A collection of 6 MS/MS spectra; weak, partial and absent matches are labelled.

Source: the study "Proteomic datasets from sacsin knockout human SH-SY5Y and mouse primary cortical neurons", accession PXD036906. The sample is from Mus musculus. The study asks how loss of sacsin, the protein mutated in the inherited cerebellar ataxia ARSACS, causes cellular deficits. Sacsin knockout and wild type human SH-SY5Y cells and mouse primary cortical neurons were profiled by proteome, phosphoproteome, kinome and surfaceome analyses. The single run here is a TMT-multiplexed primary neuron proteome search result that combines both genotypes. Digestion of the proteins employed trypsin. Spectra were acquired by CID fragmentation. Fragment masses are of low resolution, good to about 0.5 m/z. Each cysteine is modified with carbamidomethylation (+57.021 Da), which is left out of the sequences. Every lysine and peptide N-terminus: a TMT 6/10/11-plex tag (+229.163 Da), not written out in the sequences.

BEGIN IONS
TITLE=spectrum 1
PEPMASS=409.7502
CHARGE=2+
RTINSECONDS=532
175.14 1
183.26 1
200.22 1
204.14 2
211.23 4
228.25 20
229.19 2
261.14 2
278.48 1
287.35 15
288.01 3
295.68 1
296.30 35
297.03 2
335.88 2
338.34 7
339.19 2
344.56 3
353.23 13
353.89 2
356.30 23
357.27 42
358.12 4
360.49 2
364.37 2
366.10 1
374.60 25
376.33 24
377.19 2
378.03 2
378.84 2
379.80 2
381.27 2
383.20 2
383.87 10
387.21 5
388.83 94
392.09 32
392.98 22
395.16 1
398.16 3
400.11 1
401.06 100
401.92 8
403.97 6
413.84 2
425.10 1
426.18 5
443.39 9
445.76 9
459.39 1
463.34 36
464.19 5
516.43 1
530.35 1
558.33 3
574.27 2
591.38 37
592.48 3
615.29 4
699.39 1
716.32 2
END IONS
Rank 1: unknown

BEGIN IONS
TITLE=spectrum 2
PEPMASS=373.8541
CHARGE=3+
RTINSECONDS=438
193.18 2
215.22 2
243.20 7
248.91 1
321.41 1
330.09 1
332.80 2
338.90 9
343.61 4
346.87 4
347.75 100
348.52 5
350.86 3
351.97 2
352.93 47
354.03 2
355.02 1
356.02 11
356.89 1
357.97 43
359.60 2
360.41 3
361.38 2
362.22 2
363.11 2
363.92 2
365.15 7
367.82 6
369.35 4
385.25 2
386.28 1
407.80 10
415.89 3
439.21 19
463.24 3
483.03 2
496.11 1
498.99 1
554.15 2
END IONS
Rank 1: no peptide assigned

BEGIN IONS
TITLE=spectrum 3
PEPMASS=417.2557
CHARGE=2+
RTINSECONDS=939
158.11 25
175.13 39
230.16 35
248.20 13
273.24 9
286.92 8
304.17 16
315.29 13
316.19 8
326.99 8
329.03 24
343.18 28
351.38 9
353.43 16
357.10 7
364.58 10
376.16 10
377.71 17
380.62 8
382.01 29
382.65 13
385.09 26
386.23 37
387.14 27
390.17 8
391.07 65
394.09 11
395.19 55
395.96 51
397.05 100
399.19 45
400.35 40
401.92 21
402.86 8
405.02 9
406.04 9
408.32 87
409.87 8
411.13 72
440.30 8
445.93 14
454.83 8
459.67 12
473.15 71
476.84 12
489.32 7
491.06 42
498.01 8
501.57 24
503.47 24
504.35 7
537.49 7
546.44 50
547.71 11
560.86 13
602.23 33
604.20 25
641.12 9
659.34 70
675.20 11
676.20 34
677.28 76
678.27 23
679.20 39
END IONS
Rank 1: unassigned

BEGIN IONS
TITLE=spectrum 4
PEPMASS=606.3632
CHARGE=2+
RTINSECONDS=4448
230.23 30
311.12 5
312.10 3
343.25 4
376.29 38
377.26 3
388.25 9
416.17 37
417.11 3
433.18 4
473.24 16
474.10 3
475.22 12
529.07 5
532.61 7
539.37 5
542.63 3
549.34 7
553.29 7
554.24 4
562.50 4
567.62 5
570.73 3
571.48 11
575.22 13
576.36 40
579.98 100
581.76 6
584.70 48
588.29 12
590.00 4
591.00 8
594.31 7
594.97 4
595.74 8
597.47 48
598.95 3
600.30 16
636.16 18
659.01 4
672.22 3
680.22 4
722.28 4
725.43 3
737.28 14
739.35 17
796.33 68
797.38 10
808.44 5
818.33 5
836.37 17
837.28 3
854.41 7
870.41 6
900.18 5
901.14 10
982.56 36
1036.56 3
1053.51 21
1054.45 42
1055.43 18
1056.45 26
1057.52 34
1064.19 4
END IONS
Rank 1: no peptide assigned

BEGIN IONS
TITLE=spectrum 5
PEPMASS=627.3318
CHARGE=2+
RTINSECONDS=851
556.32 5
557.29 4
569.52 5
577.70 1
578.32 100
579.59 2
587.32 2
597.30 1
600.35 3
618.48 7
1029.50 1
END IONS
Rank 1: RTS(ph)PVQTR
Est. probability: 0.50
Close rivals: RT(ph)SPVQTR, probability 0.05
Positional isomers that this scan does not fully resolve.
Marked peaks for the leading candidate: 556.32: b3-H3PO4, 578.32: precursor-H3PO4++, 600.35: y5, 618.48: precursor-H2O++

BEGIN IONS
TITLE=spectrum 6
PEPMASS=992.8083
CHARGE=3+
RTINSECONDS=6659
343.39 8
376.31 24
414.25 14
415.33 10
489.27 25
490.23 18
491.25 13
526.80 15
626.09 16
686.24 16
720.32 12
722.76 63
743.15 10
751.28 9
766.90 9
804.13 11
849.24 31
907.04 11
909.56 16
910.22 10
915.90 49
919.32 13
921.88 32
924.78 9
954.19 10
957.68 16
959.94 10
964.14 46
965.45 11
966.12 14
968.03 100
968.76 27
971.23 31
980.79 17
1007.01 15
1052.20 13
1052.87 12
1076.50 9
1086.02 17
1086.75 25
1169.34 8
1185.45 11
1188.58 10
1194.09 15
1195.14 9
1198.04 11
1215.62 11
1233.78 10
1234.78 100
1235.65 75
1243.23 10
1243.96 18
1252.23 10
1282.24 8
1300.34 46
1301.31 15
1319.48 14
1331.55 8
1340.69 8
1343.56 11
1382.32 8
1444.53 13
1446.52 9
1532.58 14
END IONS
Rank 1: LPPTEGEVYQTPGAGQGTPESSGPLT(ph)P
Est. probability: 0.55
Close rivals: none
Marked peaks: 343.39: b1, 489.27: y4-H2O, 720.32: y7-H2O, 964.14: y9, 1007.01: b18++, 1198.04: b22-H2O++, 1215.62: b9, 1331.55: b25-H2O++, 1340.69: b25++, 1343.56: b10, 1382.32: b26-H3PO4++, 1532.58: y16